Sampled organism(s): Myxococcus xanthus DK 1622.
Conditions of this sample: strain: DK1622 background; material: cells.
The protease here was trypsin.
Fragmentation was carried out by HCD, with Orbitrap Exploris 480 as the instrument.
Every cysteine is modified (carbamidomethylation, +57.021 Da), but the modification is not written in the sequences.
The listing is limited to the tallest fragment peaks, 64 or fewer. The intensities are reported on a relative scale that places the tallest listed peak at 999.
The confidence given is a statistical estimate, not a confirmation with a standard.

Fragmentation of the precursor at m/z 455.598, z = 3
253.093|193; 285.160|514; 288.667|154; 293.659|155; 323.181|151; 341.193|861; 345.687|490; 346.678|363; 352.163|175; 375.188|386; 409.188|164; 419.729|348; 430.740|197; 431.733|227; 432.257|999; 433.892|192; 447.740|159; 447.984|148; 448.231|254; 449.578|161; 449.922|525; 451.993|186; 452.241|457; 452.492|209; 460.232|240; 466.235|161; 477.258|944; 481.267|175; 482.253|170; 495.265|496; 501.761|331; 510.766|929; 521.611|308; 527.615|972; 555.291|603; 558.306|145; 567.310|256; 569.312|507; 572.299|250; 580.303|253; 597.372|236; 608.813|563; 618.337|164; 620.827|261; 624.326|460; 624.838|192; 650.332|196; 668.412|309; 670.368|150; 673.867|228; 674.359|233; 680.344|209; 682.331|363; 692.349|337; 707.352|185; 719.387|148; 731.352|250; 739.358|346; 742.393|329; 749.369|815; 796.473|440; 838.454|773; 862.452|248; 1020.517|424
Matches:
#1 VREVLAQHGLSR - good, 90%
PTMs: none
Theoretical neutral mass: 1363.7684 Da
Matched intensity: 18%
Protein's organism: Myxococcus xanthus
Neutral mass: 1363.772 Da
Ion assignments: 432.257: y4, 569.312: y5, 285.160: y5²⁺, 597.372: b5, 668.412: b6, 796.473: b7, 680.344: y6-NH3, 624.838: y11-NH3²⁺, 449.922: p-NH3³⁺
Another precursor seems to contribute: NKPHVNIGTIGHVDHGK/4 at m/z 456.50, with 341.193: y3, 477.258: b4, 555.291: y5, 692.349: y6, 749.369: y7, 862.452: y8, 1020.517: y10